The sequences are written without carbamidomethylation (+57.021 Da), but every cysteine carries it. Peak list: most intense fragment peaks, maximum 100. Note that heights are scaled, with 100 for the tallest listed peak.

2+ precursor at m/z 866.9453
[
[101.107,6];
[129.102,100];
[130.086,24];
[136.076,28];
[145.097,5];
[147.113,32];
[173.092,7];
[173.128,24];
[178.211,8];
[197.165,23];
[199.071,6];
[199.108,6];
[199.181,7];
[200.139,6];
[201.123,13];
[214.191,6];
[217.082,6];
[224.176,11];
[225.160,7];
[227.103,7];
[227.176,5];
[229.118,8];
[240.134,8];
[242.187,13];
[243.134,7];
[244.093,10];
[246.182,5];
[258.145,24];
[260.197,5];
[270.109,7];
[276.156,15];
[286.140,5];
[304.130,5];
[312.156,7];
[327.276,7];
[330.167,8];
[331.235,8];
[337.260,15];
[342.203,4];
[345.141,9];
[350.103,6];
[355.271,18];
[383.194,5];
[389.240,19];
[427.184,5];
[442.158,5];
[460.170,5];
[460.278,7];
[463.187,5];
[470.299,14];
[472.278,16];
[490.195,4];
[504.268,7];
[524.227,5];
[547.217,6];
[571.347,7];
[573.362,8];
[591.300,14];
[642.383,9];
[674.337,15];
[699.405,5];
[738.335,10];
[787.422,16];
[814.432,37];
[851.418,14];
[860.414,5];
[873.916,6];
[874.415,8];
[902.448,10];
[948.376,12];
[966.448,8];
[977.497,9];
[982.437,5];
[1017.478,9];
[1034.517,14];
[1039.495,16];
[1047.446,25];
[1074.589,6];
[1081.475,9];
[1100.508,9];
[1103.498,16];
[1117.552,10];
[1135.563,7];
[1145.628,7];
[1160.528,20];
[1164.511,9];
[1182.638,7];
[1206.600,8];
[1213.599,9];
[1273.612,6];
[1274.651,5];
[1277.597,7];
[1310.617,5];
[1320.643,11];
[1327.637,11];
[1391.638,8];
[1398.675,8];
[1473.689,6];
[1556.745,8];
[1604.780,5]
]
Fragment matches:
- 101.107: a1
- 129.102: y1-18
- 130.086: y1-17
- 147.113: y1
- 199.108: b2-17
- 242.187: y2-18
- 260.197: y2
- 331.235: y3
- 460.278: y4
- 524.227: b9^2
- 573.362: y5
- 948.376: b8
- 1047.446: b9
- 1074.589: y9
- 1145.628: y10
- 1160.528: b10
- 1273.612: b11
- 1473.689: b13
- 1604.780: y14
Top candidate: KSNEEACEVIIEAIK, 99%
Formula: C73H125N19O27S
Calculated monoisotopic mass: 1731.8713 Da
Share of listed intensity explained: 28%
Precursor neutral mass: 1731.876 Da

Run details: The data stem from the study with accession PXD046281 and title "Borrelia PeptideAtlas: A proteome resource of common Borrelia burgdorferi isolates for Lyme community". Sampled organism(s): Borreliella burgdorferi. Experimental condition: run type: fraction series; strain: B31-5A4; extract: total proteome, high pH reversed-phase fractionation; fraction: fraction 11.